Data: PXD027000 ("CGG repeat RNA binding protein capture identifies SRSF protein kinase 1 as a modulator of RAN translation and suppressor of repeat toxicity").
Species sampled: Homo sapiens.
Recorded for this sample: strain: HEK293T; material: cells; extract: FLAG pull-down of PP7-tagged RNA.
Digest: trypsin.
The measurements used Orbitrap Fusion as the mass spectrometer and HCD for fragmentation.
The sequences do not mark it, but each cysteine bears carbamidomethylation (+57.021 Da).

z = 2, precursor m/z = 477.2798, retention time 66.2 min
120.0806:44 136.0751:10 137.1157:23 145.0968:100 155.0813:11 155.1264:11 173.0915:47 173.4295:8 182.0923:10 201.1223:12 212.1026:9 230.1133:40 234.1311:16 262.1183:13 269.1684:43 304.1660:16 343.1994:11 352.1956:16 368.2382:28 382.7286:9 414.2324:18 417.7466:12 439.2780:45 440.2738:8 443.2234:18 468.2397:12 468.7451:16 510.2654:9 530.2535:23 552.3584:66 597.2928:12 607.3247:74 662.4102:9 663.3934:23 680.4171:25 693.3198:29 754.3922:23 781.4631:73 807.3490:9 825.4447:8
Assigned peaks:
| m/z | ion |
|---|---|
| 155.1264 | y1 |
| 269.1684 | y2 |
| 368.2382 | y3 |
| 439.2780 | y4 |
| 552.3584 | y5 |
| 680.4171 | y6 |
| 781.4631 | y7 |
| 173.0915 | b2 |
| 137.1157 | y1-H2O |
| 663.3934 | y6-NH3 |
| 417.7466 | y8-H2O^2 |
| 155.0813 | b2-H2O |
| 145.0968 | a2 |
| 212.1026 | int(TQ-H2O) |
| 230.1133 | int(TQ) |
| 343.1994 | int(TQL) |
| 414.2324 | int(ATQL) |
Best hit: TATQLAVNK(+8.01)
Estimated probability: 99%
Lower-ranked matches: none found
Modifications: a heavy SILAC label on K9
Precursor error: +1.8 ppm
Matched intensity: 59%
Bond coverage: 7 of 8
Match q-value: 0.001
From protein: T-complex protein 1 subunit eta (CCT7, Q99832)
Location: 127-135
Protein's organism: Homo sapiens
Measured neutral mass: 952.545 Da
Order not shown by the fragments: T1-A2